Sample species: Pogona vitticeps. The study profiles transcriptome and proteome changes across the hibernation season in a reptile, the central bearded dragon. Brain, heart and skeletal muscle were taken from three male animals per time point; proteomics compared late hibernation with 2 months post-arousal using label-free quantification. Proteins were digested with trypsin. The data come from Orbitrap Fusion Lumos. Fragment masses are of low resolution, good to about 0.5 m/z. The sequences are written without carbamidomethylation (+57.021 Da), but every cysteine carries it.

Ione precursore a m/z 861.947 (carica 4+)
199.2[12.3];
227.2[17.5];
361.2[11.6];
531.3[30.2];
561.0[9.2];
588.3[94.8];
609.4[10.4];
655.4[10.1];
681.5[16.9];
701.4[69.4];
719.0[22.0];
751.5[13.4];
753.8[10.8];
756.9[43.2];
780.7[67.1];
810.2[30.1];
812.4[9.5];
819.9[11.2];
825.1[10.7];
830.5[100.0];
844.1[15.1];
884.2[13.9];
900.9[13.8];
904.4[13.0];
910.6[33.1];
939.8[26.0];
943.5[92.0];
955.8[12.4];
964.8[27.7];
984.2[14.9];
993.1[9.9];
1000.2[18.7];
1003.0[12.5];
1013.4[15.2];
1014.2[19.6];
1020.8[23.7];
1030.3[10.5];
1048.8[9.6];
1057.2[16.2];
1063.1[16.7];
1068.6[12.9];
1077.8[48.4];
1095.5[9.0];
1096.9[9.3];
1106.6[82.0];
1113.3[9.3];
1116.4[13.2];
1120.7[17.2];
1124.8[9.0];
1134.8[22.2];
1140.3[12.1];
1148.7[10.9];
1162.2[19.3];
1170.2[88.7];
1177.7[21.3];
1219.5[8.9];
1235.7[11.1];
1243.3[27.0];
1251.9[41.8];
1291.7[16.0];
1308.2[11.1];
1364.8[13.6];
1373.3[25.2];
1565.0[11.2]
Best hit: ILIQGKEQPLDEEAKDAFQNAYLELGGLGER
Probability: 99%
Calculated monoisotopic mass: 3443.7573 Da
Matched intensity: 67%
Cleavages seen: 18 of 30
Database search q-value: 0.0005
From protein: Sodium/potassium-transporting ATPase subunit alpha (ATP1A1, A0ABM5FQV5)
Location: 520-550
Protein's organism: Pogona vitticeps
Order taken from the database: I3-Q8, E13-A14, K15-D16, A17-F18, G27-L28, G29-R31
Matched peaks:
  830.5 y(8)
  588.3 y(6)
  943.5 y(9)
  1170.2 b(21) 2+
  1106.6 y(10)
  701.4 y(7)
  780.7 b(21) 3+
  1077.8 b(19) 2+
  756.9 b(20) 3+
  1251.9 b(22) 2+
  910.6 b(8)
  531.3 y(5)
  1134.8 b(20) 2+
  719.0 b(19) 3+
  1177.7 y(11)
  227.2 b(2)
  1120.7 b(10)
  1291.7 y(12)
  1013.4 b(18) 2+
  1364.8 b(12)
  904.4 b(16) 2+
  1068.6 b(19)-H2O 2+
  199.2 a(2)
  361.2 y(3)
  1565.0 b(14)
  1308.2 b(23) 2+
  1235.7 b(11)
  812.4 y(8)-H2O
  561.0 b(10) 2+
  1219.5 y(22) 2+